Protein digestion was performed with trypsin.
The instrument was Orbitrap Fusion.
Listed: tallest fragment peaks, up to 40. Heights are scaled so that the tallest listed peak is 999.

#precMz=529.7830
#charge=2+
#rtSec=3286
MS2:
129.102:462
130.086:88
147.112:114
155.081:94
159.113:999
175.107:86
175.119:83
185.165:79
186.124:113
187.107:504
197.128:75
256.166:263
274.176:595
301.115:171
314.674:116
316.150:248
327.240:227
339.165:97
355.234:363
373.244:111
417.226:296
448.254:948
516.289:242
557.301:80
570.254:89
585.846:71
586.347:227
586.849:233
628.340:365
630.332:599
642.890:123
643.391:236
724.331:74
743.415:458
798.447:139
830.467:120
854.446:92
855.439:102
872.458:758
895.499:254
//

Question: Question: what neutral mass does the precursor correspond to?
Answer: Neutral mass: 1057.551 Da; formula: (m/z − 1.00728) × 2.

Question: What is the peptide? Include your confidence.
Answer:
- SVELNVNQR (0.99)

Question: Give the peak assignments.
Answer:
| m/z | ion |
|---|---|
| 159.113 | a2 |
| 175.119 | y1 |
| 187.107 | b2 |
| 316.150 | b3 |
| 516.289 | y4 |
| 630.332 | y5 |
| 743.415 | y6 |
| 854.446 | y7-H2O |
| 855.439 | y7-NH3 |
| 872.458 | y7 |

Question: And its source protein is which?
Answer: Pyrophosphate--fructose 6-phosphate 1-phosphotransferase (pfp, A0A3E2VIV8, Enterocloster citroniae), residues 292 to 300; number of other genes with the same peptide: 1.

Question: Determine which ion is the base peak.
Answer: m/z 159.113: a2, the first 2 residues (SV), charge 1+, minus CO.

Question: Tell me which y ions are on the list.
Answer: y1, y4, y5, y6 and y7.

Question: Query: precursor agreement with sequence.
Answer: Compared with the calculated m/z (529.7831), the error amounts to -0.2 ppm.